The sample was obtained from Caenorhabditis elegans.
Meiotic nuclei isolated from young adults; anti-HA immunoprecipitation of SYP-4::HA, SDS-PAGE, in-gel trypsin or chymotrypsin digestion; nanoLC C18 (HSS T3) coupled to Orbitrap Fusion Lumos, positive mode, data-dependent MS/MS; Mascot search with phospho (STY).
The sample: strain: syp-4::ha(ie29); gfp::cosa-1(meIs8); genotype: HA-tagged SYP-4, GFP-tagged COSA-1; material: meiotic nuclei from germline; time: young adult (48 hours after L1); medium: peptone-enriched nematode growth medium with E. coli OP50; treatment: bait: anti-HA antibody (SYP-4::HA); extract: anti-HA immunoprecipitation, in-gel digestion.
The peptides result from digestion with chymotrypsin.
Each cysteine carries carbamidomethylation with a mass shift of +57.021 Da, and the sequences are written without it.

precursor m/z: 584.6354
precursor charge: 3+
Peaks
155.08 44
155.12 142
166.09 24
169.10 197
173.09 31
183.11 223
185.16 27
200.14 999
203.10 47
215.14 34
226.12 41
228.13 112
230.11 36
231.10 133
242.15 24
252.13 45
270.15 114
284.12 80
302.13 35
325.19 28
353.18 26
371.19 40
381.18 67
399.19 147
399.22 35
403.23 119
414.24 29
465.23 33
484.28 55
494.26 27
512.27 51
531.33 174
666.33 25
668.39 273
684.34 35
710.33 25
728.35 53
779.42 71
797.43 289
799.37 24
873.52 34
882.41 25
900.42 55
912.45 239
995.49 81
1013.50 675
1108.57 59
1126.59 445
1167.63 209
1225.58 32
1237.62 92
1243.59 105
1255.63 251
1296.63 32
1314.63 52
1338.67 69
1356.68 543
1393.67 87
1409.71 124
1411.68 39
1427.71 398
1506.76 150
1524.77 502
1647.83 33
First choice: NLPATELTDEHKRDL
Estimated probability: 99%
Close rivals: none close
Mods: none
Theoretical neutral mass: 1750.8850 Da
Mass error: -0.3 ppm
Intensity explained: 80%
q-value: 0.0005
Protein match: Fcf2 pre-rRNA processing C-terminal domain-containing protein (CELE_Y49F6B.2, Q9N4U1)
Stretches of unproven order: N1-L2, R13-L15
Peak annotations:
ion	m/z
a2	200.14
y8	1013.50
y11	1356.68
y13	1524.77
y9	1126.59
y12	1427.71
y6	797.43
y5	668.39
y10	1255.63
y7	912.45
int. PA	169.10
y4	531.33
y13-H2O	1506.76
int. PATE	399.19
int. TE	231.10
y12-H2O	1409.71
y3	403.23
int. PAT	270.15
b2	228.13
y10-H2O	1237.62
y8-H2O	995.49
int. ATE-H2O	284.12
y6-H2O	779.42
y11-H2O	1338.67
y9-H2O	1108.57
int. PATEL	512.27
int. TE-CO	203.10
int. PAT-H2O	252.13
int. AT-H2O	155.08
int. ATE	302.13
y6++	399.22
int. LT	215.14
int. AT	173.09
b3	325.19
b12-H2O++	666.33